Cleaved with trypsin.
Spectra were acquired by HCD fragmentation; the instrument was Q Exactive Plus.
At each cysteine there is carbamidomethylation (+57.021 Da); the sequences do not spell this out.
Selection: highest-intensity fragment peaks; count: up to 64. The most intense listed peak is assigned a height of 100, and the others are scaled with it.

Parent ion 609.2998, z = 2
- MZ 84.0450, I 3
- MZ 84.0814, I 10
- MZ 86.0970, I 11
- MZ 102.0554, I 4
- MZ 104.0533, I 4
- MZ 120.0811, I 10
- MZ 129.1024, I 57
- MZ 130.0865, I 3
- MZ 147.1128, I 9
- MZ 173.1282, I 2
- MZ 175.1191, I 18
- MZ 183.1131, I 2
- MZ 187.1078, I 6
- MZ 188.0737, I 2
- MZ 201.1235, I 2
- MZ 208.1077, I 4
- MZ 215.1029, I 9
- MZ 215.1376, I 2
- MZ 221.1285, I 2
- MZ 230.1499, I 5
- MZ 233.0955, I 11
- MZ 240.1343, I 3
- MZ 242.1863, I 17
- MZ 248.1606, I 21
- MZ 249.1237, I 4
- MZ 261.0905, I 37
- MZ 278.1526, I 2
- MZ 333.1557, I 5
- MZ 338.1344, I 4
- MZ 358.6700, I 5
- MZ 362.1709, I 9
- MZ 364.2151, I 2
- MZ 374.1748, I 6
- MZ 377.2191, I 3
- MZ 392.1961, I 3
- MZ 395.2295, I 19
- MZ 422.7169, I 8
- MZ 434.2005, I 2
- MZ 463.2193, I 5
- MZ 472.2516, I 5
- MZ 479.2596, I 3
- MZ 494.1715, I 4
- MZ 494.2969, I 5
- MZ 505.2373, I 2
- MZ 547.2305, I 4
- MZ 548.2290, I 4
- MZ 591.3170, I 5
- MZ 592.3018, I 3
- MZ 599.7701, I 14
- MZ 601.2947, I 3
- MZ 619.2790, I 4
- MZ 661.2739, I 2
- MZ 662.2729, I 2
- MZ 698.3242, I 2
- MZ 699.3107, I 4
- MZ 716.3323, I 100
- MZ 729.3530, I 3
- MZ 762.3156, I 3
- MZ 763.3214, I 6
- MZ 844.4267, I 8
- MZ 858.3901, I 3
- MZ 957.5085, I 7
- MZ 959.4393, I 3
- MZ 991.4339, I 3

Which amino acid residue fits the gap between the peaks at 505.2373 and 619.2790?
Gap: 114.0417 | Match: asparagine (N) | Residue mass: 114.0429

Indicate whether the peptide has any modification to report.
Modifications to report: none.

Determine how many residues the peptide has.
It contains 11 residues.

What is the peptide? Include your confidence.
1. MELKPNAGSDR, probability 99%

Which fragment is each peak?
ion	m/z
y7	716.3323
b2	261.0905
y1	175.1191
LK internal	242.1863
a2	233.0955
imm L/I	86.0970
imm K-NH3	84.0814
y8	844.4267
y8 2+	422.7169
y9	957.5085
b3	374.1748
y7 2+	358.6700
imm M	104.0533
imm E	102.0554
y6	619.2790
y7-NH3	699.3107
imm E-H2O	84.0450
y9 2+	479.2596
y5	505.2373
y7-H2O	698.3242
y4	434.2005

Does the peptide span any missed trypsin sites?
It has none.